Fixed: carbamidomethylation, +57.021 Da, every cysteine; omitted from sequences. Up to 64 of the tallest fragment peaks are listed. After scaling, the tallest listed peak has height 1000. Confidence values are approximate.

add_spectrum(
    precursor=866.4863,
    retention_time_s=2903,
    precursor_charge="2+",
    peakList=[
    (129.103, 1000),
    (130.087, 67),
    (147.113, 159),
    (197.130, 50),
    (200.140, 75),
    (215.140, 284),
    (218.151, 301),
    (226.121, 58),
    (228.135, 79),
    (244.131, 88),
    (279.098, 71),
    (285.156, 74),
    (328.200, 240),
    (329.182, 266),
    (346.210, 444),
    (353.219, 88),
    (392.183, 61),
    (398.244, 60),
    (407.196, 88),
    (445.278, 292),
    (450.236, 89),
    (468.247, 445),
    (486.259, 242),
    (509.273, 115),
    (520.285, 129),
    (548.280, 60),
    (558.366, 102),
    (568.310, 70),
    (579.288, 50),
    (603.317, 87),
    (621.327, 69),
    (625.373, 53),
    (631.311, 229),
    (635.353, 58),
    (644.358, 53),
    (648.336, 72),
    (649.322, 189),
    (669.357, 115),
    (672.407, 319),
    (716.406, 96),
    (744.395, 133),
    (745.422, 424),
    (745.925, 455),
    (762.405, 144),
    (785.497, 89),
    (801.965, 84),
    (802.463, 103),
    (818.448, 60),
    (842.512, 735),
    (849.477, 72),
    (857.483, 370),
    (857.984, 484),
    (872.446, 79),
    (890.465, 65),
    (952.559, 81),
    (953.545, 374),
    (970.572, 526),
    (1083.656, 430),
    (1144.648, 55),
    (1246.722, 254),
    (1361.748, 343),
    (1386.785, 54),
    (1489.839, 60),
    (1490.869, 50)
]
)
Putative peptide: EIKN(deam)YIQGINLVQAK
Estimated probability: 99%
Modified residues: deamidation on N4
Elemental formula: C78H130N20O24
Theoretical neutral mass: 1730.9567 Da
Mass error: +0.8 ppm
Cleavages seen: 14 of 14
Protein match: Large ribosomal subunit protein bL12m (MRPL12, P52815)
Taxon: Homo sapiens
Identified fragments:
m/z 129.103: y1-H2O+
m/z 130.087: y1-NH3+
m/z 147.113: y1+
m/z 200.140: y2-H2O+
m/z 215.140: a2+
m/z 218.151: y2+
m/z 228.135: IN internal
m/z 244.131: KN(deam) internal
m/z 279.098: N(deam)Y internal
m/z 285.156: GIN internal
m/z 328.200: y3-H2O+
m/z 329.182: y3-NH3+
m/z 346.210: y3+
m/z 353.219: b3-H2O+
m/z 392.183: N(deam)YI internal
m/z 398.244: GINL internal
m/z 407.196: KN(deam)Y internal
m/z 445.278: y4+
m/z 468.247: b4-H2O+
m/z 486.259: b4+
m/z 558.366: y5+
m/z 621.327: a5+
m/z 631.311: b5-H2O+
m/z 635.353: b11-H2O++
m/z 644.358: b11++
m/z 649.322: b5+
m/z 672.407: y6+
m/z 744.395: b6-H2O+
m/z 745.422: y13++
m/z 745.925: y13++ M+1
m/z 762.405: b6+
m/z 785.497: y7+
m/z 801.965: y14++
m/z 802.463: y14++ M+1
m/z 842.512: y8+
m/z 857.483: p-H2O++
m/z 857.984: p-NH3++
m/z 890.465: b7+
m/z 953.545: y9-NH3+
m/z 970.572: y9+
m/z 1083.656: y10+
m/z 1246.722: y11+
m/z 1361.748: y12+
m/z 1489.839: y13+

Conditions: The sample was prepared from Homo sapiens. Protease: trypsin. The data were collected using HCD fragmentation.